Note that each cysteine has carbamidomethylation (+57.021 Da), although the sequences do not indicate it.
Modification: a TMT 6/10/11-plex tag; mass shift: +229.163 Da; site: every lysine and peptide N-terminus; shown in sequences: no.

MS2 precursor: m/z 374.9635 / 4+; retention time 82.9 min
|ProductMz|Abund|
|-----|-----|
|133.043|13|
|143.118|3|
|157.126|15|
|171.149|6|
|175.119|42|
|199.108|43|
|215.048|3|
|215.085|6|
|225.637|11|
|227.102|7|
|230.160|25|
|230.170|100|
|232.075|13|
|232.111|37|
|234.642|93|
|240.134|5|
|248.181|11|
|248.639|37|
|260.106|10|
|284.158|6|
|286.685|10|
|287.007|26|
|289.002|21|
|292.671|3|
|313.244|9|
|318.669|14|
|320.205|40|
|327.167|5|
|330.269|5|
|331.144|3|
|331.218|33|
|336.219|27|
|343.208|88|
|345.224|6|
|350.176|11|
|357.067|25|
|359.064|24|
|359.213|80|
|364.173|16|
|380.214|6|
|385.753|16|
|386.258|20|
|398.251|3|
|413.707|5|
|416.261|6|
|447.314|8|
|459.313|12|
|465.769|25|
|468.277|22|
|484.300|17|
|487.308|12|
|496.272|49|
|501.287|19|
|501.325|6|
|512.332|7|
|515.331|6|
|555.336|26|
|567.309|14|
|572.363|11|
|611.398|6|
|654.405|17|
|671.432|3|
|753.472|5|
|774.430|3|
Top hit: EHACVVAGLRR
Assignment confidence: 99%
Elemental formula: C60[13C]4H110N21[15N]O17S; Share of listed intensity explained: 49%; Backbone bonds with an ion: 9 of 10; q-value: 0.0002; Protein: Prostamide/prostaglandin F synthase (PRXL2B, Q8TBF2); Location: 31-41; Protein's organism: Homo sapiens; Order taken from the database: G8-L9
Annotated peaks:
mz,ion
133.043,imm C(cam)
175.119,y1
230.170,whole tag
248.639,b2++
284.158,b3++
286.685,y5++
331.144,int ACV
331.218,y2
336.219,y6++
359.213,b1
364.173,b4++
380.214,y10+++
385.753,y7++
398.251,int AGLR
413.707,b5++
465.769,y8++
468.277,a2
484.300,y4-NH3
496.272,b2
501.287,y9++
501.325,y4
555.336,y5-NH3
567.309,b3
572.363,y5
654.405,y6-NH3
671.432,y6
753.472,y7-NH3

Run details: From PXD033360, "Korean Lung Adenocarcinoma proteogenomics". Organism: Homo sapiens. Conditions of this sample: material: lung tissue; clinical group: never-smoker lung adenocarcinoma without EGFR or ALK alteration; extract: tryptic peptides, high-pH reversed-phase fraction, global proteome; fraction: 13. Enzyme used for proteolysis: trypsin. Instrument used: Q Exactive. Fragmentation used: HCD.